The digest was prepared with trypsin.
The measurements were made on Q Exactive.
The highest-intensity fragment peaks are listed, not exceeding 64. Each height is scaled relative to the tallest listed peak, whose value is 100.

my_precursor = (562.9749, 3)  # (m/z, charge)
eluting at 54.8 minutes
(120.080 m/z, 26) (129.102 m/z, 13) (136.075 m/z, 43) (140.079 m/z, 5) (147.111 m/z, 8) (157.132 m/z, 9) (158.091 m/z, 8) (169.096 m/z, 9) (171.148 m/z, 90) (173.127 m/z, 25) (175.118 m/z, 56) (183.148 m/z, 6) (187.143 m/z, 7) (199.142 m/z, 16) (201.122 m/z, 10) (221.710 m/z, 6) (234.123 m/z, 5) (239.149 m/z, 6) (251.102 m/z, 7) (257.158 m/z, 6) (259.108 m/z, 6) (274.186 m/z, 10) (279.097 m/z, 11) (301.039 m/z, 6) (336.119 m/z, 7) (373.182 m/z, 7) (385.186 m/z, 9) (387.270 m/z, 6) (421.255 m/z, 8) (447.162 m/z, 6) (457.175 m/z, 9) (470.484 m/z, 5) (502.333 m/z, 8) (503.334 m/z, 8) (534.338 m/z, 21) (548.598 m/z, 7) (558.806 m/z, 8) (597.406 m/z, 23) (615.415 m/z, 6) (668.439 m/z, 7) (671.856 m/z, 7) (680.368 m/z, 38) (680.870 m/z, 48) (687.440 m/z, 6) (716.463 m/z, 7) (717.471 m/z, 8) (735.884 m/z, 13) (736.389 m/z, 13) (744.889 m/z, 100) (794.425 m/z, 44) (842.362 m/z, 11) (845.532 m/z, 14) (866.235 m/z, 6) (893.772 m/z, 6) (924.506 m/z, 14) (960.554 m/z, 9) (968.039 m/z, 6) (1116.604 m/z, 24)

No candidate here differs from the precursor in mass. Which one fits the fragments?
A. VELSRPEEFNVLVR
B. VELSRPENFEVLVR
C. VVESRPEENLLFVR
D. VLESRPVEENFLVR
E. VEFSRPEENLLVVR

Answer: C
For the b and y ions, the match counts are 4 for A, 4 for B, 10 for C, 5 for D and 3 for E.

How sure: 99%
Annotation: 120.080 Imm-F, 158.091 y1-NH3, 171.148 a2, 175.118 y1, 199.142 b2, 257.158 y2-NH3, 274.186 y2, 373.182 int ESR, 421.255 y3, 534.338 y4, 558.806 y9^2, 671.856 y11-NH3^2, 680.368 y11^2, 680.870 y11^2 13C, 735.884 y12-H2O^2, 736.389 y12-H2O^2 13C, 744.889 y12^2, 794.425 y13^2, 1116.604 y9
Probable second peptide in the scan: YDGATILLTR/2 at m/z 561.81, with 279.097 b2, 336.119 b3, 502.333 y4, 615.415 y5, 716.463 y6